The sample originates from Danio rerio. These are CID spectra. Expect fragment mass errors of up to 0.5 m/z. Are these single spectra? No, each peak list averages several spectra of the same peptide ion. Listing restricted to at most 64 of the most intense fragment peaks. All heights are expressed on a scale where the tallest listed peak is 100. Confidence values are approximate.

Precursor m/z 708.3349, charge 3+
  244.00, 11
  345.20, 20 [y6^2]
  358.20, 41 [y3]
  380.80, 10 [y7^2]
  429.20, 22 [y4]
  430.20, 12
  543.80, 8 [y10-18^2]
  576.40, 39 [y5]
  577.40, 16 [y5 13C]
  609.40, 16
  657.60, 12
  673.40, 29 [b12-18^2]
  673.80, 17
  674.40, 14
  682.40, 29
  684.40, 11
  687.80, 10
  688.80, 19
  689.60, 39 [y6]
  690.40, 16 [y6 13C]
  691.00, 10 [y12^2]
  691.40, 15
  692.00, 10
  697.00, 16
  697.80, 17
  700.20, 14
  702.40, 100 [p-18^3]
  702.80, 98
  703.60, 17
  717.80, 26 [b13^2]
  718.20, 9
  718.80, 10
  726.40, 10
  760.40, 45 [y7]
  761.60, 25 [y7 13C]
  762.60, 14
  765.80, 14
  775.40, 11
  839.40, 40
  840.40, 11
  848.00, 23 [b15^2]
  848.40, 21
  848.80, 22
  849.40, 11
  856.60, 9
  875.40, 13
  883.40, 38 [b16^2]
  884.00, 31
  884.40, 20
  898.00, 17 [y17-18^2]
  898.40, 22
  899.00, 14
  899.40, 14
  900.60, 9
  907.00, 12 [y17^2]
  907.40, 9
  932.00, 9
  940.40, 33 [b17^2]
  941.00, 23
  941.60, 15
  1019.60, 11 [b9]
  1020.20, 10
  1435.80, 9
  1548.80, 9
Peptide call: YFGGFGNLYNTEAIM[Oxidation]ANPK
Certainty: 99%
Modifications: oxidation on M15
Theoretical neutral mass: 2121.9830 Da
Matched intensity: 44%
Bonds covered: 9 of 18